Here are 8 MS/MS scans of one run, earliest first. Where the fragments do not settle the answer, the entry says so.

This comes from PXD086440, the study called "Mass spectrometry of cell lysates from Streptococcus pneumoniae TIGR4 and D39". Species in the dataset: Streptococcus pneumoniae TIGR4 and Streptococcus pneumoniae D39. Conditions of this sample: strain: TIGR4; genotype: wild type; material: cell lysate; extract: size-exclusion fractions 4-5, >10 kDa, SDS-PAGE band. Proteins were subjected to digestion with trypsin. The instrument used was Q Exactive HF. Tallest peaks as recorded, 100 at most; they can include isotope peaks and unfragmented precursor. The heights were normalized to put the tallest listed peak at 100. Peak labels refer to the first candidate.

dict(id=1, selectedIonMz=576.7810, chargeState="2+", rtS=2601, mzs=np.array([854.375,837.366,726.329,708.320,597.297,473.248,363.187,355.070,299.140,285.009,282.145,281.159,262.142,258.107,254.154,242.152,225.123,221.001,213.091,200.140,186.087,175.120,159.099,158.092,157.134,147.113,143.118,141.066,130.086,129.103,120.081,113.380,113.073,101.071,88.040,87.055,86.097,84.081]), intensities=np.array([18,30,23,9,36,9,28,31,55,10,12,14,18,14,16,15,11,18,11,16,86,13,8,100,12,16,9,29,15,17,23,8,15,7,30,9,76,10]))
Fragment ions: 147.113 y1, 262.142 y2, 363.187 y3, 597.297 y5, 726.329 y6, 854.375 y7, 186.087 b2, 129.103 y1-H2O, 130.086 y1-NH3, 708.320 y6-H2O, 837.366 y7-NH3, 281.159 b3-H2O, 282.145 b3-NH3, 87.055 a1, 158.092 a2, 258.107 internal QE, 84.081 K-NH3 immonium, 86.097 L/I immonium, 88.040 D immonium, 101.071 Q immonium, 120.081 F immonium
Suggested sequence: NAIQESFTDK
Assignment confidence: confident
Runners-up: none
Precursor error: +1.4 ppm
Explained intensity: 67%
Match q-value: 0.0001
Species: Streptococcus pneumoniae

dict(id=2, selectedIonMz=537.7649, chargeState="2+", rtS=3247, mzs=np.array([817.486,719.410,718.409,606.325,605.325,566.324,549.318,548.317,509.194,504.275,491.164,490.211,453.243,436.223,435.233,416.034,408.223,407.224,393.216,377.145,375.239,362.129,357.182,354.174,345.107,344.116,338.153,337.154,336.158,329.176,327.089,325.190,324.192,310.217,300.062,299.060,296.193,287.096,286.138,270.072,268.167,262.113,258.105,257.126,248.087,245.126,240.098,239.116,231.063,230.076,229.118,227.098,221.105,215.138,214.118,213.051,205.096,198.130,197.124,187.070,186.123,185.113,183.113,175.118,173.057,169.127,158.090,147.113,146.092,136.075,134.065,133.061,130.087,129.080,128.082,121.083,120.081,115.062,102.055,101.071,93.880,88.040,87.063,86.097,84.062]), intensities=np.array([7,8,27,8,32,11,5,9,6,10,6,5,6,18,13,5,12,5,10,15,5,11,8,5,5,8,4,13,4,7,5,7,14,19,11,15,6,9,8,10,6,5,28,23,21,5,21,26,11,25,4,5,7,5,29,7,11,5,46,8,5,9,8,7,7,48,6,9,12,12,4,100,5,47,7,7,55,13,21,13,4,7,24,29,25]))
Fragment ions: 133.061 y1, 248.087 y2, 362.129 y4, 509.194 y5, 257.126 b2, 354.174 b3, 453.243 b4, 566.324 b5, 230.076 y2-H2O, 231.063 y2-NH3, 287.096 y3-H2O, 344.116 y4-H2O, 345.107 y4-NH3, 239.116 b2-H2O, 240.098 b2-NH3, 337.154 b3-NH3, 435.233 b4-H2O, 436.223 b4-NH3, 548.317 b5-H2O, 101.071 a1, 377.145 internal FGGD, 86.097 L/I immonium, 88.040 D immonium, 120.081 F immonium, 121.083 F immonium isotope, 134.065 y1 isotope, 549.318 b5-H2O isotope
Suggested sequence: QQPVIFGGDN
Assignment confidence: confident
Runners-up: none
Precursor error: +1.0 ppm
Explained intensity: 41%
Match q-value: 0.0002
Species: Streptococcus pneumoniae
Apparently also in the isolation window: AGEVITELSR, 2+, precursor 537.79. Ions: 175.118 y1, 258.105 b3, 504.275 y4, 605.325 y5, 718.409 y6

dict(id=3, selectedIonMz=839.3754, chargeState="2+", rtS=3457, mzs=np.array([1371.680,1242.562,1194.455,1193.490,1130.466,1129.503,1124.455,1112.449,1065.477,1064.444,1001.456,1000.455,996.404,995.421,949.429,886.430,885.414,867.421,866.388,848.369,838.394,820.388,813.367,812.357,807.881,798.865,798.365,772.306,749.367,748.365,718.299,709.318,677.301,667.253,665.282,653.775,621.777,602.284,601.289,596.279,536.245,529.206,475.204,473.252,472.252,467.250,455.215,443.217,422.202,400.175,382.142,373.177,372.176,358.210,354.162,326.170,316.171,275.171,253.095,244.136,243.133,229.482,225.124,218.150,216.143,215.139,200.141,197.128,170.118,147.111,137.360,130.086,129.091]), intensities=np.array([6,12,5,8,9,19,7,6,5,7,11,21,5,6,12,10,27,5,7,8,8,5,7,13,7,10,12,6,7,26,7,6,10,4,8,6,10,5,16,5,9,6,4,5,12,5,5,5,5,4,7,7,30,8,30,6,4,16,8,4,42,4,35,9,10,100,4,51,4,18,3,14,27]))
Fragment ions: 147.111 y1, 218.150 y2, 275.171 y3, 422.202 y4, 536.245 y5, 665.282 y6, 812.357 y7, 949.429 y8, 475.204 y8++, 1064.444 y9, 1193.490 y10, 718.299 y12++, 243.133 b2, 372.176 b3, 866.388 b7, 130.086 y1-NH3, 358.210 y4-CH4SO, 472.252 y5-CH4SO, 601.289 y6-CH4SO, 748.365 y7-CH4SO, 885.414 y8-CH4SO, 443.217 y8-CH4SO++, 709.318 y12-H2O++, 225.124 b2-H2O, 354.162 b3-H2O, 467.250 b4-H2O, 596.279 b5-H2O, 848.369 b7-H2O, 215.139 a2, 838.394 a7, 529.206 internal EDHF, 216.143 a2 isotope, 244.136 b2 isotope, 373.177 b3 isotope, 473.252 y5-CH4SO isotope, 749.367 y7-CH4SO isotope, 813.367 y7 isotope
Suggested sequence: EIELEDHFENM[Oxidation]GAK
Assignment confidence: confident
Runners-up: none
Precursor error: +0.6 ppm
Explained intensity: 62%
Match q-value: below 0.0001
Species: Streptococcus pneumoniae

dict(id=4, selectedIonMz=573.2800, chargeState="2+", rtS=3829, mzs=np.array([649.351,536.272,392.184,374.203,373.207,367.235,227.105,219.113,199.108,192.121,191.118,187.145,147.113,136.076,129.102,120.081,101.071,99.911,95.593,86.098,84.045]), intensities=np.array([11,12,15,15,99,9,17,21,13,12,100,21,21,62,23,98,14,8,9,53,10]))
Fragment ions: 147.113 y1, 373.207 y3, 536.272 y4, 649.351 y5, 219.113 b2, 129.102 y1-H2O, 191.118 a2, 199.108 internal PE-CO, 227.105 internal PE, 392.184 internal YDL, 84.045 E-H2O immonium, 86.098 L/I immonium, 120.081 F immonium, 136.076 Y immonium, 192.121 a2 isotope
Suggested sequence: AFYDLYPEK
Assignment confidence: confident
Runners-up: none
Precursor error: +1.2 ppm
Explained intensity: 88%
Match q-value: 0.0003
Species: Streptococcus pneumoniae

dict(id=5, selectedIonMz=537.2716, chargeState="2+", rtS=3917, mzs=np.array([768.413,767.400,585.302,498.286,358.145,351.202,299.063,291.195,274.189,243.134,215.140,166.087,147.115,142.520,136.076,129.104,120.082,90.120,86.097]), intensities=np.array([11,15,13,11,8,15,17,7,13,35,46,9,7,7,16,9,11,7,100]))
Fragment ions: 147.115 y1, 351.202 y3, 585.302 y5, 243.134 b2, 129.104 y1-H2O, 215.140 a2, 86.097 L/I immonium, 120.082 F immonium
Suggested sequence: IEVM[Oxidation]SFGFK
Assignment confidence: confident
Runners-up: none
Precursor error: +2.2 ppm
Explained intensity: 66%
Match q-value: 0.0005
Species: Streptococcus pneumoniae

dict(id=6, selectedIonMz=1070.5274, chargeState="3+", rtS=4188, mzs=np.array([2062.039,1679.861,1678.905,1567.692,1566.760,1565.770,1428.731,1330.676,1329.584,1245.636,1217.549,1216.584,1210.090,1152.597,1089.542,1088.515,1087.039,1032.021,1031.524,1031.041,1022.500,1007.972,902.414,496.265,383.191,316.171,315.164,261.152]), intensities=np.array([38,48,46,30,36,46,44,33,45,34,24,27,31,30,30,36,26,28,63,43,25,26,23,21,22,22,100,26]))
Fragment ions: 261.152 y2, 1088.515 y10, 1216.584 y11, 1428.731 y13, 1565.770 y14, 1031.041 y19++, 315.164 b3, 1022.500 y19-NH3++, 383.191 internal PAVD
Suggested sequence: SQVFSTAADNQPAVDIHVLQGERPMAADNK
Assignment confidence: tentative
Runners-up: none

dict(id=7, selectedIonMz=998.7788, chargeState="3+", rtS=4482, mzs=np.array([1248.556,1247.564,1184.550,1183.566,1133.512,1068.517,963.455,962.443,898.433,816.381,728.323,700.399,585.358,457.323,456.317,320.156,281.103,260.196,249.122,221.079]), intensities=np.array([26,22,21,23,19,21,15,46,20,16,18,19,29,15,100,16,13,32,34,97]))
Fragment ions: 260.196 y2, 456.317 y4, 585.358 y5, 700.399 y6, 962.443 y8, 1247.564 y11, 249.122 b2, 320.156 b3, 457.323 y4 isotope, 1248.556 y11 isotope
Suggested sequence: TFADGSSM[Oxidation]YDSLNTGAIDAVM[Oxidation]DDEPVLK
Assignment confidence: fairly confident
Runners-up: none
Precursor error: -0.4 ppm
Explained intensity: 56%
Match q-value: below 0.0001
Species: Streptococcus pneumoniae

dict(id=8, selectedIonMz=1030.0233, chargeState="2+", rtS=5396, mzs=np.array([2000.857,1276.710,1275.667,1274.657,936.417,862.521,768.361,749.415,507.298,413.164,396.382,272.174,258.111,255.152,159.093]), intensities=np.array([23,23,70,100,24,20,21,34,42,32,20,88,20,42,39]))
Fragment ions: 507.298 y4, 749.415 y6, 1274.657 y11, 272.174 a2, 258.111 internal AGE, 413.164 internal PEDA, 159.093 W immonium, 1275.667 y11 isotope
Suggested sequence: WLAGEEVPEDAILENFVK
Assignment confidence: tentative
Runners-up: none